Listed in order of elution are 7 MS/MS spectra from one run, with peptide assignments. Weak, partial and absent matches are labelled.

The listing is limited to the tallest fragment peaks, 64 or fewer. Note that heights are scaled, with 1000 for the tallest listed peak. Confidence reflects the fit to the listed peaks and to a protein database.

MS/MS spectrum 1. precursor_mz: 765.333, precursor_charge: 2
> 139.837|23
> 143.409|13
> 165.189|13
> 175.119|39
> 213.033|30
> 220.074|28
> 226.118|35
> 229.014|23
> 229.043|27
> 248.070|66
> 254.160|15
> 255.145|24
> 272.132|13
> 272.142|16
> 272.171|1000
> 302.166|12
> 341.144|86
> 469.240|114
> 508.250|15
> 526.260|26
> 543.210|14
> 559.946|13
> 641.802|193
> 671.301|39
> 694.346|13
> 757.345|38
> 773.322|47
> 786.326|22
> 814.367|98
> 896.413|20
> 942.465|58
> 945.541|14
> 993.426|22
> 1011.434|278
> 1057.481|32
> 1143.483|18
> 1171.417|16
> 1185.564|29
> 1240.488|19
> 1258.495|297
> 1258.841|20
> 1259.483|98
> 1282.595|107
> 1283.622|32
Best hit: SC(cam)PGADKGPASDDPR
Match probability: 99%
Other possibilities: none found
Explained intensity: 74%
Source protein: Protein kinase C beta type (PRKCB, P05771)
Residues: 85-99
Termini: one end was not made by the enzyme
Order taken from the database: S1-C2, P3-A5, P9-D12
Fragment ions:
> 139.837|23 "?"
> 143.409|13 "?"
> 165.189|13 "?"
> 175.119|39 "y(1)"
> 213.033|30 "?"
> 220.074|28 "a(2)"
> 226.118|35 "PGA internal"
> 229.014|23 "?"
> 229.043|27 "?"
> 248.070|66 "b(2)"
> 254.160|15 "y(2)-H2O"
> 255.145|24 "y(2)-NH3"
> 272.132|13 "?"
> 272.142|16 "?"
> 272.171|1000 "y(2)"
> 302.166|12 "?"
> 341.144|86 "PGAD internal"
> 469.240|114 "PGADK internal"
> 508.250|15 "?"
> 526.260|26 "PGADKG internal"
> 543.210|14 "?"
> 559.946|13 "?"
> 641.802|193 "y(13)^2+"
> 671.301|39 "?"
> 694.346|13 "?"
> 757.345|38 "y(7)"
> 773.322|47 "b(8)"
> 786.326|22 "?"
> 814.367|98 "y(8)"
> 896.413|20 "?"
> 942.465|58 "y(9)"
> 945.541|14 "?"
> 993.426|22 "?"
> 1011.434|278 "?"
> 1057.481|32 "y(10)"
> 1143.483|18 "b(12)"
> 1171.417|16 "?"
> 1185.564|29 "?"
> 1240.488|19 "b(13)-H2O"
> 1258.495|297 "b(13)"
> 1258.841|20 "?"
> 1259.483|98 "?"
> 1282.595|107 "y(13)"
> 1283.622|32 "?"

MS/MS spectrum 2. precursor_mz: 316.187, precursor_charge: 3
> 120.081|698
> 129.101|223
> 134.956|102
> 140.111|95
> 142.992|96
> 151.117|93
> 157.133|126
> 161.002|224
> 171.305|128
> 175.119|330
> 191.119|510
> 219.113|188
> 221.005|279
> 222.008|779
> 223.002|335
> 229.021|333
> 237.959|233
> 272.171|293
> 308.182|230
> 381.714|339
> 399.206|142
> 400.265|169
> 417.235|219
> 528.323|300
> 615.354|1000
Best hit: LAFSQKPR
Match probability: 99%
Other possibilities: none found
Explained intensity: 59%
Source protein: Diacylglycerol kinase gamma (DGKG, P49619)
Residues: 77-84
Termini: one end was not made by the enzyme
Order taken from the database: none
Fragment ions:
> 120.081|698 "imm F"
> 129.101|223 "?"
> 134.956|102 "?"
> 140.111|95 "?"
> 142.992|96 "?"
> 151.117|93 "?"
> 157.133|126 "a(2)"
> 161.002|224 "?"
> 171.305|128 "?"
> 175.119|330 "y(1)"
> 191.119|510 "AF-CO internal"
> 219.113|188 "AF internal"
> 221.005|279 "?"
> 222.008|779 "?"
> 223.002|335 "?"
> 229.021|333 "?"
> 237.959|233 "?"
> 272.171|293 "y(2)"
> 308.182|230 "y(5)^2+"
> 381.714|339 "y(6)^2+"
> 399.206|142 "?"
> 400.265|169 "y(3)"
> 417.235|219 "y(7)^2+"
> 528.323|300 "y(4)"
> 615.354|1000 "y(5)"

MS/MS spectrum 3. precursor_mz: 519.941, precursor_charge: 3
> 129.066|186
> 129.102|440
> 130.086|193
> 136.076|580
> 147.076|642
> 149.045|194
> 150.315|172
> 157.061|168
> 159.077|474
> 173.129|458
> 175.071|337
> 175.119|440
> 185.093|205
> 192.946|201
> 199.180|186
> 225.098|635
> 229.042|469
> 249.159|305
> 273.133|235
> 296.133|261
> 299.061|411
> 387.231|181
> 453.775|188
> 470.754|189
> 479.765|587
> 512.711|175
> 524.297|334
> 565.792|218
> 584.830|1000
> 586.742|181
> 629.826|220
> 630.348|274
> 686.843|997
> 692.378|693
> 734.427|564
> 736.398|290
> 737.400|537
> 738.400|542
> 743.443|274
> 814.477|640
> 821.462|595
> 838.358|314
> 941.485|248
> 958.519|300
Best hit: SSGGTPLHSPLHTPR(me)
Match probability: 70%
Other possibilities: something else (prob. 30%)
Fragment ions:
> 129.066|186 "?"
> 129.102|440 "?"
> 130.086|193 "?"
> 136.076|580 "?"
> 147.076|642 "a(2)"
> 149.045|194 "?"
> 150.315|172 "?"
> 157.061|168 "b(2)-H2O"
> 159.077|474 "?"
> 173.129|458 "?"
> 175.071|337 "b(2)"
> 175.119|440 "?"
> 185.093|205 "?"
> 192.946|201 "?"
> 199.180|186 "?"
> 225.098|635 "?"
> 229.042|469 "?"
> 249.159|305 "?"
> 273.133|235 "?"
> 296.133|261 "?"
> 299.061|411 "?"
> 387.231|181 "y(3)"
> 453.775|188 "?"
> 470.754|189 "y(8)-H2O^2+"
> 479.765|587 "y(8)^2+"
> 512.711|175 "?"
> 524.297|334 "y(4)"
> 565.792|218 "?"
> 584.830|1000 "y(10)^2+"
> 586.742|181 "?"
> 629.826|220 "?"
> 630.348|274 "?"
> 686.843|997 "?"
> 692.378|693 "y(13)^2+"
> 734.427|564 "y(6)"
> 736.398|290 "?"
> 737.400|537 "?"
> 738.400|542 "?"
> 743.443|274 "?"
> 814.477|640 "?"
> 821.462|595 "y(7)"
> 838.358|314 "?"
> 941.485|248 "y(8)-NH3"
> 958.519|300 "y(8)"

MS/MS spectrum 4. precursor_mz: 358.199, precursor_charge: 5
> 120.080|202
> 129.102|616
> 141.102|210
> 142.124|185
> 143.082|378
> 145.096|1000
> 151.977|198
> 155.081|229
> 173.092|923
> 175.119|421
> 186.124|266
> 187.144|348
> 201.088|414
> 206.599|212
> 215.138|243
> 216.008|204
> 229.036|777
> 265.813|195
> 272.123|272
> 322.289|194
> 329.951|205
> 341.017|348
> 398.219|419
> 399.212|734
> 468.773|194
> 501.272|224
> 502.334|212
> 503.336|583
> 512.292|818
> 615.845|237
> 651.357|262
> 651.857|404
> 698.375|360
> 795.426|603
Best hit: ITAAEALKH(cam)PWISHR
Match probability: 45%
Other possibilities: ITAAEALK(cam)HPWISHR (prob. 30%); something else (prob. 25%)
The fragments leave the site open.
Fragment ions, taking the likeliest candidate:
> 120.080|202 "?"
> 129.102|616 "?"
> 141.102|210 "?"
> 142.124|185 "?"
> 143.082|378 "?"
> 145.096|1000 "?"
> 151.977|198 "?"
> 155.081|229 "?"
> 173.092|923 "?"
> 175.119|421 "y(1)"
> 186.124|266 "?"
> 187.144|348 "a(2)"
> 201.088|414 "?"
> 206.599|212 "?"
> 215.138|243 "b(2)"
> 216.008|204 "?"
> 229.036|777 "?"
> 265.813|195 "y(6)^3+"
> 272.123|272 "AAE internal"
> 322.289|194 "?"
> 329.951|205 "?"
> 341.017|348 "?"
> 398.219|419 "y(6)^2+"
> 399.212|734 "y(3)"
> 468.773|194 "?"
> 501.272|224 "y(12)^3+"
> 502.334|212 "?"
> 503.336|583 "?"
> 512.292|818 "y(4)"
> 615.845|237 "y(9)^2+"
> 651.357|262 "y(10)^2+"
> 651.857|404 "y(10)^2+ M+1"
> 698.375|360 "y(5)"
> 795.426|603 "y(6)"

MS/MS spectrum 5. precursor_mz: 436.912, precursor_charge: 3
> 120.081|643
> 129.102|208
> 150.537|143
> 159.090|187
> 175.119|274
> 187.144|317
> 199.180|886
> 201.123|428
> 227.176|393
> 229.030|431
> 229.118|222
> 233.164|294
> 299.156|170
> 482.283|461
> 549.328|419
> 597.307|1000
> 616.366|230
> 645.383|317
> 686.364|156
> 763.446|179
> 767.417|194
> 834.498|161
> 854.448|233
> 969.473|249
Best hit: LLLDSGIN(deam)AHVR
Match probability: 99%
Other possibilities: none found
Explained intensity: 55%
Source protein: Caskin-1 (CASKIN1, Q8WXD9)
Residues: 239-250
Order taken from the database: G6-I7, A9-V11
Fragment ions:
> 120.081|643 "?"
> 129.102|208 "?"
> 150.537|143 "?"
> 159.090|187 "?"
> 175.119|274 "y(1)"
> 187.144|317 "?"
> 199.180|886 "a(2)"
> 201.123|428 "LD-CO internal"
> 227.176|393 "b(2)"
> 229.030|431 "?"
> 229.118|222 "LD internal"
> 233.164|294 "?"
> 299.156|170 "y(5)^2+"
> 482.283|461 "y(4)"
> 549.328|419 "?"
> 597.307|1000 "y(5)"
> 616.366|230 "?"
> 645.383|317 "?"
> 686.364|156 "?"
> 763.446|179 "?"
> 767.417|194 "y(7)"
> 834.498|161 "?"
> 854.448|233 "y(8)"
> 969.473|249 "y(9)"

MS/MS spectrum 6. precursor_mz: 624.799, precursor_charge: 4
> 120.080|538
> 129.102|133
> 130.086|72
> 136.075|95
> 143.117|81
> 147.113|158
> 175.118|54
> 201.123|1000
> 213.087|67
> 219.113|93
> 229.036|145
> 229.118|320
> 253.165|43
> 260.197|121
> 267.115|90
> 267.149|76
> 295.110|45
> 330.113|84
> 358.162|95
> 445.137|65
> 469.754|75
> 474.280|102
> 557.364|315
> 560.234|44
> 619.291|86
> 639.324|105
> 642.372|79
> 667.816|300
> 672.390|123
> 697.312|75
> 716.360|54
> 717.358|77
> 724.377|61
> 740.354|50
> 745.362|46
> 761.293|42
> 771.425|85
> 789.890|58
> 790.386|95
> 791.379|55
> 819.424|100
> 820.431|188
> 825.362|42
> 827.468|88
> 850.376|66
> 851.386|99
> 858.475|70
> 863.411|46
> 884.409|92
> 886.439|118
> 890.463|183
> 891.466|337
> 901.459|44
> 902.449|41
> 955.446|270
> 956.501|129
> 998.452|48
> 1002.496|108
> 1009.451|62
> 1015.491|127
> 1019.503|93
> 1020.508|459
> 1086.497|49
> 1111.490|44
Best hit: (cam)-LRFPAEDEFPDLSAHNNHMAK
Match probability: 45%
Other possibilities: something else (prob. 55%)
Fragment ions:
> 120.080|538 "imm F"
> 129.102|133 "y(1)-H2O"
> 130.086|72 "y(1)-NH3"
> 136.075|95 "?"
> 143.117|81 "a(1)"
> 147.113|158 "y(1)"
> 175.118|54 "?"
> 201.123|1000 "y(2)-NH3"
> 213.087|67 "?"
> 219.113|93 "?"
> 229.036|145 "?"
> 229.118|320 "?"
> 253.165|43 "?"
> 260.197|121 "?"
> 267.115|90 "?"
> 267.149|76 "?"
> 295.110|45 "?"
> 330.113|84 "?"
> 358.162|95 "?"
> 445.137|65 "?"
> 469.754|75 "?"
> 474.280|102 "b(3)"
> 557.364|315 "?"
> 560.234|44 "?"
> 619.291|86 "y(11)^2+"
> 639.324|105 "?"
> 642.372|79 "b(5)"
> 667.816|300 "y(12)^2+"
> 672.390|123 "?"
> 697.312|75 "y(6)-NH3"
> 716.360|54 "?"
> 717.358|77 "?"
> 724.377|61 "?"
> 740.354|50 "?"
> 745.362|46 "?"
> 761.293|42 "?"
> 771.425|85 "b(6)"
> 789.890|58 "?"
> 790.386|95 "?"
> 791.379|55 "?"
> 819.424|100 "?"
> 820.431|188 "?"
> 825.362|42 "?"
> 827.468|88 "?"
> 850.376|66 "?"
> 851.386|99 "y(7)"
> 858.475|70 "?"
> 863.411|46 "?"
> 884.409|92 "?"
> 886.439|118 "b(7)"
> 890.463|183 "?"
> 891.466|337 "?"
> 901.459|44 "?"
> 902.449|41 "?"
> 955.446|270 "?"
> 956.501|129 "?"
> 998.452|48 "b(8)-NH3"
> 1002.496|108 "?"
> 1009.451|62 "y(9)"
> 1015.491|127 "b(8)"
> 1019.503|93 "?"
> 1020.508|459 "?"
> 1086.497|49 "?"
> 1111.490|44 "?"

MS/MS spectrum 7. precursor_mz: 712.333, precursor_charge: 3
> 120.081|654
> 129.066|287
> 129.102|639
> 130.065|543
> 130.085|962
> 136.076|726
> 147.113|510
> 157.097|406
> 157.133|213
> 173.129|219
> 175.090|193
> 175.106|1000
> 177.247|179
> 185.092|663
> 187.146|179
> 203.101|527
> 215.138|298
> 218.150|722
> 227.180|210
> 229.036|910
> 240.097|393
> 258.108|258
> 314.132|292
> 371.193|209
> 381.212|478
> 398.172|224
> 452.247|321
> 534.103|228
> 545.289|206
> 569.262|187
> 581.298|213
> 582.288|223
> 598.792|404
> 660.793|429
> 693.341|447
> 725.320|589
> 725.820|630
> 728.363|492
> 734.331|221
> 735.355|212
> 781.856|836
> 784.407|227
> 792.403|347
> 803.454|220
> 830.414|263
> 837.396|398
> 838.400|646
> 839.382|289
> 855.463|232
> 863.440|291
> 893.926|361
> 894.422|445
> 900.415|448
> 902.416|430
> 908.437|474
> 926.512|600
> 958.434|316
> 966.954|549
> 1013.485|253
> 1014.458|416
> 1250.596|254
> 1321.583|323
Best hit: TTEQLIEAVNNGDFEAYAK, carrying a sodium ion in place of a proton (+21.982 Da) at an undetermined site
Match probability: 90%
Other possibilities: none found
Source protein: Calcium/calmodulin-dependent protein kinase type II subunit beta (CAMK2B, Q13554)
Residues: 541-559
Fragment ions:
> 120.081|654 "imm F"
> 129.066|287 "?"
> 129.102|639 "y(1)-H2O"
> 130.065|543 "?"
> 130.085|962 "y(1)-NH3"
> 136.076|726 "imm Y"
> 147.113|510 "y(1)"
> 157.097|406 "?"
> 157.133|213 "?"
> 173.129|219 "?"
> 175.090|193 "?"
> 175.106|1000 "a(2)"
> 177.247|179 "?"
> 185.092|663 "b(2)-H2O"
> 187.146|179 "?"
> 203.101|527 "b(2)"
> 215.138|298 "?"
> 218.150|722 "y(2)"
> 227.180|210 "?"
> 229.036|910 "?"
> 240.097|393 "EQ-H2O internal"
> 258.108|258 "EQ internal"
> 314.132|292 "b(3)-H2O"
> 371.193|209 "EQL internal"
> 381.212|478 "y(3)"
> 398.172|224 "?"
> 452.247|321 "y(4)"
> 534.103|228 "?"
> 545.289|206 "?"
> 569.262|187 "?"
> 581.298|213 "y(5)"
> 582.288|223 "?"
> 598.792|404 "?"
> 660.793|429 "?"
> 693.341|447 "?"
> 725.320|589 "y(13)^2+"
> 725.820|630 "y(13)^2+ M+1"
> 728.363|492 "y(6)"
> 734.331|221 "?"
> 735.355|212 "?"
> 781.856|836 "y(14)^2+"
> 784.407|227 "?"
> 792.403|347 "?"
> 803.454|220 "?"
> 830.414|263 "?"
> 837.396|398 "b(7)"
> 838.400|646 "y(15)^2+"
> 839.382|289 "?"
> 855.463|232 "?"
> 863.440|291 "?"
> 893.926|361 "y(16)-NH3^2+"
> 894.422|445 "y(16)-NH3^2+ M+1"
> 900.415|448 "y(8)"
> 902.416|430 "y(16)^2+"
> 908.437|474 "b(8)"
> 926.512|600 "?"
> 958.434|316 "y(17)-NH3^2+"
> 966.954|549 "y(17)^2+"
> 1013.485|253 "?"
> 1014.458|416 "y(9)"
> 1250.596|254 "?"
> 1321.583|323 "?"

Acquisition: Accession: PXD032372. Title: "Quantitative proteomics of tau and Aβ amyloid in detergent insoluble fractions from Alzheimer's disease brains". Source organism: Homo sapiens. The sample: material: frontal cortex; clinical group: Alzheimer's disease. Proteolytic enzyme: trypsin. Acquisition: HCD on Orbitrap Eclipse.